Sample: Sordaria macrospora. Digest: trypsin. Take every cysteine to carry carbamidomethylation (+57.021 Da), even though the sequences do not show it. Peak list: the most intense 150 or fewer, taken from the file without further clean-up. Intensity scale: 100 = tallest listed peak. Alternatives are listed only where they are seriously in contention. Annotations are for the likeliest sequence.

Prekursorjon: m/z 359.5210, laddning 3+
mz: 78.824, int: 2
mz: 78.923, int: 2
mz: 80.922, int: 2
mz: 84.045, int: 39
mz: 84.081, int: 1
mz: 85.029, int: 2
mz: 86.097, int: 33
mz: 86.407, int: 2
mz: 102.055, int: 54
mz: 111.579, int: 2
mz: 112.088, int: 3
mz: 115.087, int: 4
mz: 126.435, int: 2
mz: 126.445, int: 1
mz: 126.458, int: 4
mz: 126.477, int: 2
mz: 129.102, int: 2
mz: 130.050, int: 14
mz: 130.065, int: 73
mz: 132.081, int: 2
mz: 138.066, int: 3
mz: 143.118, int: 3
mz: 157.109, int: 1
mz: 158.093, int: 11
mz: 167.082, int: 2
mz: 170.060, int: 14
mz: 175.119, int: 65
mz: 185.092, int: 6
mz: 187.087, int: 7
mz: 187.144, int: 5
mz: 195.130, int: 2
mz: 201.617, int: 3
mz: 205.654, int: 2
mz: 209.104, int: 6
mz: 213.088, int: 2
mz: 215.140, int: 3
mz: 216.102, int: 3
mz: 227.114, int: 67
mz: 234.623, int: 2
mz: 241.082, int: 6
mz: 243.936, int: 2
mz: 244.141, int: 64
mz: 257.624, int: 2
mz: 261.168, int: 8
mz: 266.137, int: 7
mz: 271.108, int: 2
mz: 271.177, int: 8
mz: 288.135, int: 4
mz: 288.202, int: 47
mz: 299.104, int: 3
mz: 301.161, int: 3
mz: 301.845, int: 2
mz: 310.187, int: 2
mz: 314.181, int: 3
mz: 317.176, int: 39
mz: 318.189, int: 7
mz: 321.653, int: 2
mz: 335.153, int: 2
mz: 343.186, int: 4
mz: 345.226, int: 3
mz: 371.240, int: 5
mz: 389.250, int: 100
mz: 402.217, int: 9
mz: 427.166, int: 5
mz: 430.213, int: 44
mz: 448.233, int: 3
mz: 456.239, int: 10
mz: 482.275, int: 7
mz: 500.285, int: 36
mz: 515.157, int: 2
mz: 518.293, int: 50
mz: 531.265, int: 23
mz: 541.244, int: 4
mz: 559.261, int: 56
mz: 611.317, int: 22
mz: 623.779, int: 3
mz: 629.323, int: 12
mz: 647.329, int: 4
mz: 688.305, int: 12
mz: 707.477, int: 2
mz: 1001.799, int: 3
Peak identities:
m/z 175.119: y1+ +R
m/z 288.202: y2+ +L
m/z 389.250: y3+ +T
m/z 195.130: y3++
m/z 518.293: y4+ +E
m/z 647.329: y5+ +E
m/z 244.141: b2+ +SR
m/z 559.261: b4+ +WE
m/z 688.305: b5+ +E
m/z 157.109: y1-H2O+
m/z 158.093: y1-NH3+
m/z 271.177: y2-NH3+
m/z 371.240: y3-H2O+
m/z 500.285: y4-H2O+
m/z 629.323: y5-H2O+
m/z 227.114: b2-NH3+
m/z 531.265: a4+
m/z 187.144: internal TL-CO
m/z 215.140: internal TL
m/z 343.186: internal RW
m/z 84.045: imm E-H2O
m/z 86.097: imm L/I
m/z 102.055: imm E
m/z 112.088: imm R-NH3
Match: SRWEETLR [99%]
Calculated mass: 1075.5411 Da | Error: +0.1 ppm | Matched intensity: 65% | Bonds covered: 6 of 7 | Protein: Rab-GAP TBC domain-containing protein (SMACR_00074, A0A8S8ZDZ9) | Location: 9-16 | Protein's organism: Sordaria macrospora | Neutral mass: 1075.541 Da | Order taken from the database: S1-R2